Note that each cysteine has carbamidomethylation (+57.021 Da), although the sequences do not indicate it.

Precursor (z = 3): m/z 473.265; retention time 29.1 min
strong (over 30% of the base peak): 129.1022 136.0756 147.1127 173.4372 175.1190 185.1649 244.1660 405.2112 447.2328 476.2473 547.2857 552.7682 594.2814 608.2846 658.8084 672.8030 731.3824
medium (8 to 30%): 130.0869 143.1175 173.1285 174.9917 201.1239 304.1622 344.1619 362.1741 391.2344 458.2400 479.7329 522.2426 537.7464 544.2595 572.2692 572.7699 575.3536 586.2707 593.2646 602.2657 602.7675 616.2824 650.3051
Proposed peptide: VLPYTIGGGIGQSR
Confidence: 60%
Measured neutral mass: 1416.773 Da
What each peak is:
y1 +R	175.1190
y4 +GQS	447.2328
y8	731.3824
a2	185.1649
int PYT-H2O	344.1619
int PYT	362.1741
imm Y	136.0756

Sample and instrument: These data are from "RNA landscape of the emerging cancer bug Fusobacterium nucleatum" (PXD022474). The sample was sourced from Fusobacterium nucleatum subsp. nucleatum ATCC 23726. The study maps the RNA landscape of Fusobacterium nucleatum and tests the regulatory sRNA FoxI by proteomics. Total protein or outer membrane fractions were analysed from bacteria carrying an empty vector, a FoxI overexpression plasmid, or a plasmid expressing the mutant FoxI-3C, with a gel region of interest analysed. The sample: strain: ATCC 23726. The protease used was trypsin. The measurements used Orbitrap Fusion as the mass spectrometer and HCD for fragmentation.